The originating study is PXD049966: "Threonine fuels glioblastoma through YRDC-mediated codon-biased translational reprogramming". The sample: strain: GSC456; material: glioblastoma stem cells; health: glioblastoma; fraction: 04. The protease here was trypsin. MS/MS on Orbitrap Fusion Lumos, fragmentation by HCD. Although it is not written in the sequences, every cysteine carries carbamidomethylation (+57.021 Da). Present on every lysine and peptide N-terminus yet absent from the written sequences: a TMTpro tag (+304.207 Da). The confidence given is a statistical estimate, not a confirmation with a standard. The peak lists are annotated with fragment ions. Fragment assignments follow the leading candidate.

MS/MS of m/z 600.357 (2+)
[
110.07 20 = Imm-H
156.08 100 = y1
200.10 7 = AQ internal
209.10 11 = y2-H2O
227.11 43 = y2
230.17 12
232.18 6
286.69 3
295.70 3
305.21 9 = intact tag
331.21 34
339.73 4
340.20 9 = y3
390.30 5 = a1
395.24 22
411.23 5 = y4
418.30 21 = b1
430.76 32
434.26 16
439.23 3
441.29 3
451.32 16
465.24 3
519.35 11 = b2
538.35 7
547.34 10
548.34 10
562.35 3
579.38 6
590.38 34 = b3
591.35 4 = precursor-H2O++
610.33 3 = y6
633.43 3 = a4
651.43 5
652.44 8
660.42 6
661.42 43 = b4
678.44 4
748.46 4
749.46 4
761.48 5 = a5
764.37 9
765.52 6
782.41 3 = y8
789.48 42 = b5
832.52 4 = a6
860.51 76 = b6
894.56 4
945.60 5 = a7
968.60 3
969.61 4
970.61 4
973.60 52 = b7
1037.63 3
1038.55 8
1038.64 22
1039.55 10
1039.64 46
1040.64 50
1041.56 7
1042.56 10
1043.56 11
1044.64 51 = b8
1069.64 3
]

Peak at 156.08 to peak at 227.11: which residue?
The gap equals 71.03 and corresponds to alanine (A), which has a residue mass of 71.04.

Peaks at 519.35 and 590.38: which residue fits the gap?
gap=71.03; residue=alanine (A); residue mass=71.04

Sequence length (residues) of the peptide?
9 residues long.

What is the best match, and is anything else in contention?
ITAAQALAH, almost certain

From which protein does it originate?
Mitogen-activated protein kinase 14 (MAPK14, Q16539), residues 297 to 305.